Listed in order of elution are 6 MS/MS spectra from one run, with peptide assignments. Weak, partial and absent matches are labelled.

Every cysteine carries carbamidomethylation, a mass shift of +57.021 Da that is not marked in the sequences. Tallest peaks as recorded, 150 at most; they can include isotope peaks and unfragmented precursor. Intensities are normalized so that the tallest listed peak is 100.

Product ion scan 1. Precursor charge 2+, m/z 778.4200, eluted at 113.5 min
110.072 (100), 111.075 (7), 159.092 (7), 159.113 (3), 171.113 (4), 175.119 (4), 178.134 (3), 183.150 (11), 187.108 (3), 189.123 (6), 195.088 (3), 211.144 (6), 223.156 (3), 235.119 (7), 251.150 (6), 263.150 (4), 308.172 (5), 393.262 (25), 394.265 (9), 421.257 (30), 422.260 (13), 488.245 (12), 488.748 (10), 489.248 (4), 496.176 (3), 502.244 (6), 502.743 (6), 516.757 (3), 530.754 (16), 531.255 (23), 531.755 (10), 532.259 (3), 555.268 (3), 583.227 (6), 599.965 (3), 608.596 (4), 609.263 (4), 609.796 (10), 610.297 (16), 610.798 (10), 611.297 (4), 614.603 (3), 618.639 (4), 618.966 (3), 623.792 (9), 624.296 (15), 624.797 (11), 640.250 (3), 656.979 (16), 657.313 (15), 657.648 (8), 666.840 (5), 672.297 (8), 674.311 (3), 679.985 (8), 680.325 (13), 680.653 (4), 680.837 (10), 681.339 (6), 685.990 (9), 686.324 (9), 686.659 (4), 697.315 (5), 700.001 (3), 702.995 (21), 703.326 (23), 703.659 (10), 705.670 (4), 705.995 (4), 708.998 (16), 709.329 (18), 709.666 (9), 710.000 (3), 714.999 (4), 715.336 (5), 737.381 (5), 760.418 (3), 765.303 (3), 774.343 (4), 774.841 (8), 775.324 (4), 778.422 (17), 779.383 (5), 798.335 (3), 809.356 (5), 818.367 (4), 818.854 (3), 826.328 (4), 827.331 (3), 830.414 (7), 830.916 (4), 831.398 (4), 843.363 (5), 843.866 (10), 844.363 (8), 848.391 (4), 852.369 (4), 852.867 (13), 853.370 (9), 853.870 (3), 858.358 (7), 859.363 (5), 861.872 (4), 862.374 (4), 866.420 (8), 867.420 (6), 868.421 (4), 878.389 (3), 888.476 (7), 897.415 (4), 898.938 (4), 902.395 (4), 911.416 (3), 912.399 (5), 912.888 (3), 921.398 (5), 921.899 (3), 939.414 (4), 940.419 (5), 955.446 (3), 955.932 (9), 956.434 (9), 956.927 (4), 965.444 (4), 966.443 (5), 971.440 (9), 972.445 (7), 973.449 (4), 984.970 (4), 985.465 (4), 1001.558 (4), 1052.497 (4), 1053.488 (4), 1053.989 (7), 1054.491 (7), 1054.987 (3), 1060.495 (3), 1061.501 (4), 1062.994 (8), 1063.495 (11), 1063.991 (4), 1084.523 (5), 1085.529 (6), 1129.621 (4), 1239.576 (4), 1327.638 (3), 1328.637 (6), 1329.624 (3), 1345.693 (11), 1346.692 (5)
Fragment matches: 175.12 y1, 760.42 y6, 888.48 y7, 1001.56 y8, 1129.62 y9, 1345.69 y11, 211.14 b2, 555.27 b5, 183.15 a2, 778.42 precursor^2+, 1346.69 y11 M+1
Call: PISEQIQMVQNLR
Est. probability: 0.50
Neutral mass: 1554.825 Da

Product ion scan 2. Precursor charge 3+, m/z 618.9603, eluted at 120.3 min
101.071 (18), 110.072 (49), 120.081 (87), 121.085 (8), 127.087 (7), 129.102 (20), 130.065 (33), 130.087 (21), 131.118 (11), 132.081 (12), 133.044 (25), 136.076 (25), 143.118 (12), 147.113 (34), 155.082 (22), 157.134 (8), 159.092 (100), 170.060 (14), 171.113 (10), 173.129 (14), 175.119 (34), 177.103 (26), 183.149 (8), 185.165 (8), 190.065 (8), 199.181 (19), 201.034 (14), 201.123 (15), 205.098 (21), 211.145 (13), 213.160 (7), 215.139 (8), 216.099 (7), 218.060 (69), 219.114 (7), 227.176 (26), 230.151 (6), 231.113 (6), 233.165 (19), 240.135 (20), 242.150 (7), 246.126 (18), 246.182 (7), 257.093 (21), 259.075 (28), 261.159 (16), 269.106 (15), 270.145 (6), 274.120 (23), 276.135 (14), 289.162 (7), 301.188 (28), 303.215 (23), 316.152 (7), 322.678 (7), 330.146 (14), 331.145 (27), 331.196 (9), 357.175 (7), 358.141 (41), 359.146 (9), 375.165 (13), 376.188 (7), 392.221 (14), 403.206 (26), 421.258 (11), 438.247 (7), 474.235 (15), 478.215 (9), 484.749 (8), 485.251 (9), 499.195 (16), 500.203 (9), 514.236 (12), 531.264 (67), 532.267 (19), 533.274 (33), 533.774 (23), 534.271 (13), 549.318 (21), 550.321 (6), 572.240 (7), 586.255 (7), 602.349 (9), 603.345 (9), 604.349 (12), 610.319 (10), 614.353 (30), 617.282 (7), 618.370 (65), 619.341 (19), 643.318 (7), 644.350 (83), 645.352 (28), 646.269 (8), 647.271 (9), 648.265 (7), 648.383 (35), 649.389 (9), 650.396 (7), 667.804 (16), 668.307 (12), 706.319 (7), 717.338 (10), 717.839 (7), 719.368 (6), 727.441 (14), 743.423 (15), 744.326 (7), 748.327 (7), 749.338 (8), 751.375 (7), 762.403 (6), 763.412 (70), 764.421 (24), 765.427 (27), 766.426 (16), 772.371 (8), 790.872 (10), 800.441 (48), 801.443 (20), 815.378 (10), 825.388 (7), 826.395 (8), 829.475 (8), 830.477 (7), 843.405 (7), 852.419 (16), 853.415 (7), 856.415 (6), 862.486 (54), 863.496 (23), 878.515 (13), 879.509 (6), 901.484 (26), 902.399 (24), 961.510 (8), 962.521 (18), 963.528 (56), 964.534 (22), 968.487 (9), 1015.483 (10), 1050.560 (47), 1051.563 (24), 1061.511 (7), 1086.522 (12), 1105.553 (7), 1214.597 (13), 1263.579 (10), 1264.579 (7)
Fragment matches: 175.12 y1, 289.16 y2, 403.21 y3, 531.26 y4, 644.35 y5, 322.68 y5^2+, 743.42 y6, 800.44 y7, 901.48 y8, 1061.51 y9, 1263.58 y11, 218.06 b2, 331.15 b3, 478.22 b4, 706.32 b6, 514.24 y4-17, 190.07 a2, 316.15 internal-LDS, 376.19 internal-FLD, 101.07 immonium Q, 120.08 immonium F, 133.04 immonium C(cam), 121.09 immonium F M+1, 532.27 y4 M+1, 645.35 y5 M+1, 801.44 y7 M+1, 1264.58 y11 M+1
Call: GCIFLDSCTGVIQNNR picked at isotope +1
Est. probability: 0.99
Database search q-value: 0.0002 | Neutral mass: 1853.859 Da (M+1 peak) | Order taken from the database: G1-C2

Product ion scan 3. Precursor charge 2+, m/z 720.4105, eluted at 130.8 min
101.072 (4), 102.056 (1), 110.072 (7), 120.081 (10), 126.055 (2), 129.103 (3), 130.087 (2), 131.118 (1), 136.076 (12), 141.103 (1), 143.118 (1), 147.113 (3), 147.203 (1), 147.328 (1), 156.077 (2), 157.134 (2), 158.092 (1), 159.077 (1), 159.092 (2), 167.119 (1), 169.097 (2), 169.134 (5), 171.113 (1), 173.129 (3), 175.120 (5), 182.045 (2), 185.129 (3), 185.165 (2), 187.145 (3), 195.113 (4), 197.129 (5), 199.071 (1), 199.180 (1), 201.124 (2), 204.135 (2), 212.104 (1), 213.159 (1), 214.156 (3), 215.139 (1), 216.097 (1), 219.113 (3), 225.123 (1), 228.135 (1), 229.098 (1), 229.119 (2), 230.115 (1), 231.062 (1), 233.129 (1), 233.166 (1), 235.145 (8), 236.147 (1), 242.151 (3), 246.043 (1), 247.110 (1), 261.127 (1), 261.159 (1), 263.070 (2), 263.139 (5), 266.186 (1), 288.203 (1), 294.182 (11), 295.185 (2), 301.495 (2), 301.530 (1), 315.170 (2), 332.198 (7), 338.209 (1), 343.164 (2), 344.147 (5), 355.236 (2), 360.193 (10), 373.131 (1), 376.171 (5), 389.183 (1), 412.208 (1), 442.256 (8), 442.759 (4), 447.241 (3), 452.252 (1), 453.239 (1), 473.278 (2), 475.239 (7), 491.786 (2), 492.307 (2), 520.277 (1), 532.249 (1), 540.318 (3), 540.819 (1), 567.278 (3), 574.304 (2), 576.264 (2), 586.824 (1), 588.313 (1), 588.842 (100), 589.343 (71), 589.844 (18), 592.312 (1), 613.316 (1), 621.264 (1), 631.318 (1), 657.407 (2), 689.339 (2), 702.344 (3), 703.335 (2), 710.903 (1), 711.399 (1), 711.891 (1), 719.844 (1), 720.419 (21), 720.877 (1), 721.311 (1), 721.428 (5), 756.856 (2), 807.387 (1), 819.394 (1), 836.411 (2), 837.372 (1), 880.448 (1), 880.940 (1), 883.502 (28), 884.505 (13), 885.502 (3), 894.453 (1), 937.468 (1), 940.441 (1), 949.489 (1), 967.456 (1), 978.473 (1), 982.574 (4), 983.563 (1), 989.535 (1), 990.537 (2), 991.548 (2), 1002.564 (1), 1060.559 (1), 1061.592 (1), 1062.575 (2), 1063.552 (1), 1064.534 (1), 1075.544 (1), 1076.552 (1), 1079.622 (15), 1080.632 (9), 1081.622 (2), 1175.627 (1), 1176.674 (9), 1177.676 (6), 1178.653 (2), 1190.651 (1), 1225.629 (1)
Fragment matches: 175.12 y1, 288.20 y2, 657.41 y5, 883.50 y7, 442.26 y7^2+, 982.57 y8, 491.79 y8^2+, 1079.62 y9, 540.32 y9^2+, 1176.67 y10, 588.84 y10^2+, 263.14 b2, 360.19 b3, 158.09 y1-17, 235.15 a2, 332.20 a3, 710.90 precursor-18^2+, 711.40 precursor-17^2+, 167.12 internal-PP-28, 169.13 internal-PV-28, 195.11 internal-PP, 197.13 internal-PV, 214.16 internal-QL-28, 242.15 internal-QL, 294.18 internal-PPV, 355.24 internal-LQL, 520.28 internal-PPVPE, 101.07 immonium Q, 102.06 immonium E, 136.08 immonium Y, 236.15 a2 M+1, 295.19 internal-PPV M+1, 442.76 y7^2+ M+1, 540.82 y9^2+ M+1, 589.34 y10^2+ M+1, 589.84 y10^2+ M+2, 884.51 y7 M+1, 885.50 y7 M+2, 1080.63 y9 M+1, 1177.68 y10 M+1
Call: VYPPVPEQLQLR picked at isotope +1
Est. probability: 0.99
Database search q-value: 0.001 | Neutral mass: 1438.806 Da (M+1 peak) | Order taken from the database: V1-Y2, P6-E7, Q8-Q10

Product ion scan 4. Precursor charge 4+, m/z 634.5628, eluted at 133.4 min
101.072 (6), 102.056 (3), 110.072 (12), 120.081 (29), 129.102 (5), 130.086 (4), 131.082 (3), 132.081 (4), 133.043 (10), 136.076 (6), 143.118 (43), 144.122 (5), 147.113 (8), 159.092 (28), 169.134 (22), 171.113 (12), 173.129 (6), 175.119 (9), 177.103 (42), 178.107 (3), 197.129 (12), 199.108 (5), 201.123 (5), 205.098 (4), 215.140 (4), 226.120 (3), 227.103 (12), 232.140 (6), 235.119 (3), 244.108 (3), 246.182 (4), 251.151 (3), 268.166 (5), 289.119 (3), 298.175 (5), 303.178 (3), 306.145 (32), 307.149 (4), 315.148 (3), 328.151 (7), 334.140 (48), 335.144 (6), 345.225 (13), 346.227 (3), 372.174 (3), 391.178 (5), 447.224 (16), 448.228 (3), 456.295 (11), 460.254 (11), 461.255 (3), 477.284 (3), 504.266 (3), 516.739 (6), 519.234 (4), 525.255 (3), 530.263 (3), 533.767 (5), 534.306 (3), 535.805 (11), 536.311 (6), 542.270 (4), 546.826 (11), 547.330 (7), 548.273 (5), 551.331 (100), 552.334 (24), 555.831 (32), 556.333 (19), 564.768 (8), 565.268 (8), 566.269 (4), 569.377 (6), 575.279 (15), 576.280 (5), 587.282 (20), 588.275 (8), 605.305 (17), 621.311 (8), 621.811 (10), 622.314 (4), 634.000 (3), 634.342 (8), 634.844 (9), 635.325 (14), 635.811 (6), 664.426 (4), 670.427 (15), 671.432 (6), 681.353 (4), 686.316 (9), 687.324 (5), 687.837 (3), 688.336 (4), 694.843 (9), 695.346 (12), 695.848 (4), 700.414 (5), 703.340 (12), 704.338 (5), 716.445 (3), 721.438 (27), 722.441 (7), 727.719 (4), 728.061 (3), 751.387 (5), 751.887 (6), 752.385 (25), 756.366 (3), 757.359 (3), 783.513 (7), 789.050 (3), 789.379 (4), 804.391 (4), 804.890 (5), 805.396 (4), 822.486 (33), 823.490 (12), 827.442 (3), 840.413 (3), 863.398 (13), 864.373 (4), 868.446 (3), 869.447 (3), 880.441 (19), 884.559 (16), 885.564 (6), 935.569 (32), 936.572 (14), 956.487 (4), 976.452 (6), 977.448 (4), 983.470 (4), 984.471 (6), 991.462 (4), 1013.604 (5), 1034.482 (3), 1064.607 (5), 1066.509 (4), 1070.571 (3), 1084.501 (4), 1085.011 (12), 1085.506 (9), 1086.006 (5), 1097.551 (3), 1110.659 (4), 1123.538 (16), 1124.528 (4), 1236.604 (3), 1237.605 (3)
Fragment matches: 175.12 y1, 232.14 y2, 345.23 y3, 460.25 y4, 575.28 y5, 703.34 y6, 976.45 y8, 1236.60 y10, 804.39 y13^2+, 1084.50 y18^2+, 756.37 y19^3+, 171.11 b2, 268.17 b3, 757.36 b7, 686.32 y6-17, 880.44 y15-18^2+, 827.44 b15-18^2+, 143.12 a2, 298.18 internal-PVT, 101.07 immonium Q, 102.06 immonium E, 110.07 immonium H, 120.08 immonium F, 133.04 immonium C(cam), 144.12 a2 M+1, 346.23 y3 M+1, 461.26 y4 M+1, 576.28 y5 M+1, 687.32 y6-17 M+1, 704.34 y6 M+1, 804.89 y13^2+ M+1, 805.40 y13^2+ M+2, 977.45 y8 M+1, 1085.01 y18^2+ M+1, 1085.51 y18^2+ M+2, 1086.01 y18^2+ M+3, 1237.61 y10 M+1
Call: GIPVTCEVAPHHLFLCQDDLGR picked at isotope +1
Est. probability: 0.99
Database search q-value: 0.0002 | Neutral mass: 2534.222 Da (M+1 peak) | Order taken from the database: G1-I2, T5-E7, V8-A9, P10-H12, L13-F14, L15-C16

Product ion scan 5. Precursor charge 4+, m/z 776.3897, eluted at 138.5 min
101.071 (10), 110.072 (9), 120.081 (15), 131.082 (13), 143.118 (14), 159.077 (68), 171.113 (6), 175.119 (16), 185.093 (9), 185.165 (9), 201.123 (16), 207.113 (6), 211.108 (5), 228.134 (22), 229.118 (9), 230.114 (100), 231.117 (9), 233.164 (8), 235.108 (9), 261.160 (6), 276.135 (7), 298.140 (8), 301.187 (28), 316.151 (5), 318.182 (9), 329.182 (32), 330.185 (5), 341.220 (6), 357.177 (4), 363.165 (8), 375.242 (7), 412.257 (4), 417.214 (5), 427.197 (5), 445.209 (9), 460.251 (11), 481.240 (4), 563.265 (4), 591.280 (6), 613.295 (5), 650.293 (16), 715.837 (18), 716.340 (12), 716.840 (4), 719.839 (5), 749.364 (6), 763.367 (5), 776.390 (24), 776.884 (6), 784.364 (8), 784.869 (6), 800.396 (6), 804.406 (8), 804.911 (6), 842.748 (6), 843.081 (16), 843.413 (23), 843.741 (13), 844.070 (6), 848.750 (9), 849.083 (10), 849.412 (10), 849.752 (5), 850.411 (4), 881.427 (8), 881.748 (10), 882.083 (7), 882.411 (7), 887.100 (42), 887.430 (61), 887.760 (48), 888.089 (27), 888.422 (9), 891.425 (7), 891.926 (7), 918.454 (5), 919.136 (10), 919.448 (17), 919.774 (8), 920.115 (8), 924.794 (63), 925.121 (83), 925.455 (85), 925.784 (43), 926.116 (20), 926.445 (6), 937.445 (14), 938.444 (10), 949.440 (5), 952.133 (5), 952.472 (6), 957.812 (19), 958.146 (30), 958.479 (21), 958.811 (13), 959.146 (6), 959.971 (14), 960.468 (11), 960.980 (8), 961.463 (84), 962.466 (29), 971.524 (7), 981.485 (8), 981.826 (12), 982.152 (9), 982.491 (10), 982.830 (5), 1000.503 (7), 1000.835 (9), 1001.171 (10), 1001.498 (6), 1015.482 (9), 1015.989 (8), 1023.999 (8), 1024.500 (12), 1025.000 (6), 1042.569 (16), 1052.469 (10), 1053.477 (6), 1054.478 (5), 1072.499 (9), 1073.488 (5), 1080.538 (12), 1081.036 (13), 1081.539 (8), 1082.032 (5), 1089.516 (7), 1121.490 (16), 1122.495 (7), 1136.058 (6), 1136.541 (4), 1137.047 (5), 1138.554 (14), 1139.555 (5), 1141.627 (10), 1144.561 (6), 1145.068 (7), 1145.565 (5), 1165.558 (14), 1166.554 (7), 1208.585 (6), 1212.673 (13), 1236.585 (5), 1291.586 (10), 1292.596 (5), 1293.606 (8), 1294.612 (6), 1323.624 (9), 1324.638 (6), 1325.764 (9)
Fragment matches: 175.12 y1, 563.27 y4, 650.29 y5, 749.36 y6, 937.45 y8, 1052.47 y9, 1165.56 y10, 1293.61 y11, 715.84 y12^2+, 784.36 y13^2+, 891.43 y15^2+, 959.97 y16^2+, 1024.00 y17^2+, 1080.54 y18^2+, 1144.56 y19^2+, 763.37 y19^3+, 1208.59 y20^2+, 848.75 y21^3+, 887.10 y22^3+, 924.79 y23^3+, 957.81 y24^3+, 981.49 y25^3+, 1000.50 y26^3+, 159.08 b2, 230.11 b3, 329.18 b4, 919.45 y8-18, 1015.48 y17-17^2+, 1136.06 y19-17^2+, 131.08 a2, 301.19 a4, 143.12 internal-AV-28, 171.11 internal-AV, 201.12 internal-TV, 228.13 internal-GAV, 229.12 internal-ID, 298.14 internal-LDS-18, 316.15 internal-LDS, 341.22 internal-GAVI, 357.18 internal-IDQ, 101.07 immonium Q, 110.07 immonium H, 231.12 b3 M+1, 330.19 b4 M+1, 716.34 y12^2+ M+1, 716.84 y12^2+ M+2, 784.87 y13^2+ M+1, 849.08 y21^3+ M+1, 849.41 y21^3+ M+2, 849.75 y21^3+ M+3, 887.43 y22^3+ M+1, 887.76 y22^3+ M+2, 888.09 y22^3+ M+3, 891.93 y15^2+ M+1, 925.12 y23^3+ M+1, 925.46 y23^3+ M+2, 925.78 y23^3+ M+3, 938.44 y8 M+1, 958.15 y24^3+ M+1, 958.48 y24^3+ M+2, 958.81 y24^3+ M+3, 960.47 y16^2+ M+1, 981.83 y25^3+ M+1, 982.15 y25^3+ M+2, 982.49 y25^3+ M+3, 1000.84 y26^3+ M+1, 1001.17 y26^3+ M+2, 1001.50 y26^3+ M+3, 1015.99 y17-17^2+ M+1, 1024.50 y17^2+ M+1, 1025.00 y17^2+ M+2, 1053.48 y9 M+1, 1054.48 y9 M+2, 1081.04 y18^2+ M+1, 1081.54 y18^2+ M+2, 1082.03 y18^2+ M+3, 1145.07 y19^2+ M+1, 1145.57 y19^2+ M+2, 1166.55 y10 M+1, 1294.61 y11 M+1
Call: TGAVIDQQQIQHTLHHQLDSTVSCLDR picked at isotope +2
Est. probability: 0.98
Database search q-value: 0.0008 | Neutral mass: 3101.530 Da (M+2 peak) | Order taken from the database: T13-L14, S20-T21, C24-D26

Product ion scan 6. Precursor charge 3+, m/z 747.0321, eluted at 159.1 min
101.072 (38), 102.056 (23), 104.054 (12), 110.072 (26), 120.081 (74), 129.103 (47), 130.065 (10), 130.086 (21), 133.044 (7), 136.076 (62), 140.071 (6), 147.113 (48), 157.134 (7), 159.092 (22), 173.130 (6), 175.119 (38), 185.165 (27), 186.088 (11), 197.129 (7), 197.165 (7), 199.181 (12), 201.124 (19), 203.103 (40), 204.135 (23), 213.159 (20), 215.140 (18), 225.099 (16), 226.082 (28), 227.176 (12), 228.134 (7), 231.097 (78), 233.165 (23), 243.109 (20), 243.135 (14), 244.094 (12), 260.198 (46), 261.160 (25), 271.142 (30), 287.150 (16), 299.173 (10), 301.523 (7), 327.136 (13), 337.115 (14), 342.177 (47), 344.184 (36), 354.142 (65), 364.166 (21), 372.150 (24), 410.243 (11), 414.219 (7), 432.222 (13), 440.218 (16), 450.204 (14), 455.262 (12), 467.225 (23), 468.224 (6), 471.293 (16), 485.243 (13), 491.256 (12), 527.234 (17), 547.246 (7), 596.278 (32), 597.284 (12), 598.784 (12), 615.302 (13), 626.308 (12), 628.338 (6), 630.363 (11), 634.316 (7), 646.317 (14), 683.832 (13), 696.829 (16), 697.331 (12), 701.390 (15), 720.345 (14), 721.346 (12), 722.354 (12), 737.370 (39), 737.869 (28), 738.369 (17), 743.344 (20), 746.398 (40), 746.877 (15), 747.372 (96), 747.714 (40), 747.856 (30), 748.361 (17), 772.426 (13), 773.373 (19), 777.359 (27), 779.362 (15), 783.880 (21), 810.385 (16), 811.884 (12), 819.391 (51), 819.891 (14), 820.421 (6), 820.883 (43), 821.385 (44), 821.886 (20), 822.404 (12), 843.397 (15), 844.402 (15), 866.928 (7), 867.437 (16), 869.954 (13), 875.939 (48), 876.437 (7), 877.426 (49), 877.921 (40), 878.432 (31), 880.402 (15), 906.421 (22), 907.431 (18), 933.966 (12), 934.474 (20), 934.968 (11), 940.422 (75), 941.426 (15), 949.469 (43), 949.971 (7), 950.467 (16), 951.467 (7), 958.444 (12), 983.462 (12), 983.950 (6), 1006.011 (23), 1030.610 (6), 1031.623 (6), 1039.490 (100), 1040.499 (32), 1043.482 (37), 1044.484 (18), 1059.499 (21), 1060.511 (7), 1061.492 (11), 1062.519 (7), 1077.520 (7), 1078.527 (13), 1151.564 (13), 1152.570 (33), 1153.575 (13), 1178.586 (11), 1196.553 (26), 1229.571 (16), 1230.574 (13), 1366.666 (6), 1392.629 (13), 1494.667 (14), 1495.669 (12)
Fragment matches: 147.11 y1, 260.20 y2, 720.35 y6, 906.42 y7, 1043.48 y8, 1229.57 y10, 615.30 y10^2+, 1392.63 y11, 696.83 y11^2+, 820.88 y13^2+, 877.43 y14^2+, 933.97 y15^2+, 244.09 b2, 372.15 b3, 485.24 b4, 129.10 y1-18, 130.09 y1-17, 287.15 y5-18^2+, 811.88 y13-18^2+, 226.08 b2-18, 354.14 b3-18, 467.23 b4-18, 1078.53 b9-18, 1178.59 b10-17, 880.40 b14-17^2+, 102.06 a1, 101.07 immonium Q, 110.07 immonium H, 120.08 immonium F, 136.08 immonium Y, 159.09 immonium W, 468.22 b4-18 M+1, 697.33 y11^2+ M+1, 721.35 y6 M+1, 821.39 y13^2+ M+1, 821.89 y13^2+ M+2, 877.92 y14^2+ M+1, 907.43 y7 M+1, 934.47 y15^2+ M+1, 934.97 y15^2+ M+2, 1044.48 y8 M+1, 1230.57 y10 M+1
Call: ENQLLFTYSVHWEESDIK picked at isotope +1
Est. probability: 0.99
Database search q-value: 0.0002 | Neutral mass: 2238.074 Da (M+1 peak) | Order taken from the database: E1-N2, F6-T7, S9-V10, E13-D16

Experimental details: Proteins were subjected to digestion with trypsin. Instrument used: Q Exactive. Fragmentation used: HCD.